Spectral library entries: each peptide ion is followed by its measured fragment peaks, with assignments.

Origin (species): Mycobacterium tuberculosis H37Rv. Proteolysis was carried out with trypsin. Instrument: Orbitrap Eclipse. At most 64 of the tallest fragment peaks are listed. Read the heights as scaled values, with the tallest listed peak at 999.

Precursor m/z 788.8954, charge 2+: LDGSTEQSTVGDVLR
171.076; 44
175.118; 160 (y1)
181.665; 64
183.113; 50
197.128; 88
201.123; 92 (a2)
215.139; 122
225.123; 53
228.098; 64
229.118; 194 (b2)
231.098; 54 (int. TE)
242.076; 48 (int. DGS-H2O)
243.134; 53
260.088; 53 (int. DGS)
286.140; 177 (b3)
288.203; 107 (y2)
325.114; 67
327.167; 58
328.152; 52
330.191; 159
343.125; 121
354.167; 68
355.162; 82 (b4-H2O)
357.141; 53
373.171; 48 (b4)
387.272; 292 (y3)
438.199; 79
454.156; 56
456.210; 63 (b5-H2O)
472.168; 74
490.179; 46
502.298; 73 (y4)
536.275; 52
550.245; 43
559.321; 705 (y5)
567.244; 66
585.261; 46
603.268; 56 (b6)
634.294; 200
658.389; 336 (y6)
749.324; 76
759.437; 525 (y7)
771.387; 45
779.902; 52
780.373; 70
810.446; 60
828.462; 46 (y8-H2O)
846.470; 999 (y8)
893.426; 43
956.515; 64 (y9-H2O)
957.505; 236 (y9-NH3)
974.528; 753 (y9)
1022.463; 61
1033.471; 111
1068.532; 52
1085.560; 76 (y10-H2O)
1086.553; 95 (y10-NH3)
1103.570; 470 (y10)
1188.593; 47
1204.616; 365 (y11)
1291.651; 66 (y12)
1292.646; 68 (y12 13C)
1348.674; 117 (y13)
1464.714; 53
Estimated probability: 99%

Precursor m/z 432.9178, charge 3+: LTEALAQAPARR
110.071; 53
112.075; 65
115.087; 49
120.081; 46
129.102; 70
131.082; 64
136.076; 778
142.123; 95
148.076; 48
152.107; 59
155.082; 51
156.065; 50
158.092; 69 (y1-NH3)
159.076; 74
159.113; 116
173.092; 57
175.119; 419 (y1)
187.144; 136 (a2)
193.097; 80
197.129; 85 (b2-H2O)
201.087; 53
203.103; 62
215.139; 68 (b2)
221.092; 136
231.098; 58
240.135; 89 (int. APA)
271.060; 69
276.168; 68
302.135; 97 (int. TEA)
304.163; 59
330.192; 452
347.205; 212
349.708; 48 (y6(2+))
350.135; 81
381.226; 109
385.226; 163 (y7(2+))
415.245; 115
416.222; 73
417.247; 222
441.769; 172 (y8(2+))
477.287; 382 (y9(2+))
482.285; 123 (y4-NH3)
494.274; 386
499.310; 95 (y4)
516.315; 295
532.804; 72 (y10-H2O(2+))
533.303; 81 (y10-H2O(2+) 13C)
541.809; 464 (y10(2+))
553.323; 129 (y5-NH3)
570.341; 62
591.291; 165
592.333; 416 (y11(2+))
608.317; 915
619.286; 44
627.350; 48
645.358; 307
664.384; 69
681.379; 74 (y6-NH3)
684.373; 56
702.381; 999
707.386; 362
752.415; 117 (y7-NH3)
769.443; 47 (y7)
794.420; 123
Estimated probability: 99%

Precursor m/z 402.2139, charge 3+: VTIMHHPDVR
110.071; 583 (imm H)
115.086; 134
116.070; 84
120.080; 401
129.101; 378
130.086; 79
136.075; 222
141.102; 101
143.117; 115
147.113; 130
147.659; 248
157.133; 96
158.092; 190 (y1-NH3)
169.133; 100
171.113; 86
173.128; 126 (a2)
175.118; 999 (y1)
181.662; 79
187.144; 268
197.128; 115
199.180; 83
201.123; 102 (b2)
204.122; 119
215.114; 131
215.137; 101
226.118; 318
228.134; 117
231.114; 86
237.134; 123
243.144; 129
244.165; 107
255.145; 78
260.196; 111
267.133; 81
270.648; 78
271.177; 76
272.172; 200
274.187; 677 (y2)
275.125; 78
277.673; 97
286.150; 168
297.155; 88
330.191; 228
346.203; 576
367.211; 93
373.189; 97
385.220; 200
395.737; 236
419.995; 119
444.222; 93
484.324; 107
486.267; 195 (y4)
497.319; 303
502.294; 97
531.313; 86
533.305; 87
537.311; 89
540.285; 122
554.340; 928
623.325; 183 (y5)
691.397; 412
760.387; 92 (y6)
790.463; 118
891.424; 97 (y7)
Estimated probability: 99%

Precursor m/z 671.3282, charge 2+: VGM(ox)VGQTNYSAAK
129.102; 699 (a2)
136.076; 65 (imm Y)
147.113; 113 (y1)
157.134; 53
171.112; 48
175.120; 59
181.660; 71
188.037; 47
198.125; 68
205.064; 106 (int. GM(ox))
216.135; 292
218.150; 77 (y2)
219.117; 104 (int. M(ox)V-CO)
228.135; 59
234.145; 130
240.136; 80 (b3-CH4SO)
247.111; 63 (int. M(ox)V)
269.162; 89
287.172; 106
300.157; 53
304.133; 497 (b3)
344.193; 50
345.178; 52
362.205; 102
368.229; 72
375.210; 118
376.220; 161 (y4)
396.225; 106 (b5-CH4SO)
403.200; 47 (b4)
459.251; 55
525.268; 193
539.290; 82 (y5)
542.273; 52
570.268; 47 (b6-H2O)
589.792; 70
591.323; 76
593.283; 76 (y11(2+))
627.332; 54
627.826; 86
638.353; 56
639.333; 170 (prec-CH4SO(2+))
653.322; 202 (y6)
662.332; 59 (prec-H2O(2+))
725.385; 159
741.358; 66
754.376; 239 (y7)
854.424; 151
865.406; 64 (y8-NH3)
869.426; 99
870.431; 106
882.434; 164 (y8)
922.432; 121 (y9-NH3)
925.465; 234
939.455; 999 (y9)
970.472; 96
1021.504; 51 (y10-NH3)
1036.507; 50
1038.524; 402 (y10)
1054.506; 227
1107.533; 50
1108.528; 70
1125.544; 465
1156.537; 65
1242.575; 82 (y12)
Estimated probability: 99%